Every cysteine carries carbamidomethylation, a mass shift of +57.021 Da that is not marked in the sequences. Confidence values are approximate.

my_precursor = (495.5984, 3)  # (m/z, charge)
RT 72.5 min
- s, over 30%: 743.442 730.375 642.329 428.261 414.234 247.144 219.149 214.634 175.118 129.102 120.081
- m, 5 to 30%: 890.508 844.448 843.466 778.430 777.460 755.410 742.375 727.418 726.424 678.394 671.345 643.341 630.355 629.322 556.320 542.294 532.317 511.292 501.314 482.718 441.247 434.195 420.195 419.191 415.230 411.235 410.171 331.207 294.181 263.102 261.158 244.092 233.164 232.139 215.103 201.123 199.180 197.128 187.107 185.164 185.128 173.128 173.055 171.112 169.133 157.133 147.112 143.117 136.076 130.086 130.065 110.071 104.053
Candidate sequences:
1. KGDLPMITSTFFK (confidence 0.99)
PTMs: none | Elemental formula: C69H109N15O19S | Cleavages seen: 9 of 12 | Protein's organism: Nasonia vitripennis | Observed mass: 1483.773 Da
Assignments: 104.053 imm M, 120.081 imm F, 129.102 y1-H2O+, 130.086 y1-NH3+, 147.112 y1+, 247.144 b5-H2O++, 294.181 y2+, 414.234 b4+, 441.247 y3+, 511.292 b5+, 542.294 y4+, 629.322 y5+, 642.329 b6+, 727.418 a7+, 730.375 y6+, 755.410 b7+, 843.466 y7+
Further peaks fit a co-eluting peptide: VFFDMTADGAPVGR, charge 3, m/z 494.91; its peaks: 175.118 y1+, 232.139 y2+, 331.207 y3+, 428.261 y4+, 556.320 y6+, 671.345 y7+

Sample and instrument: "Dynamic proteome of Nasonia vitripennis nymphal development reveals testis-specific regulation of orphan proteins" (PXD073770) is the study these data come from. The sample was prepared from Nasonia vitripennis. Digestion: trypsin. For these measurements the instrument was Q Exactive HF.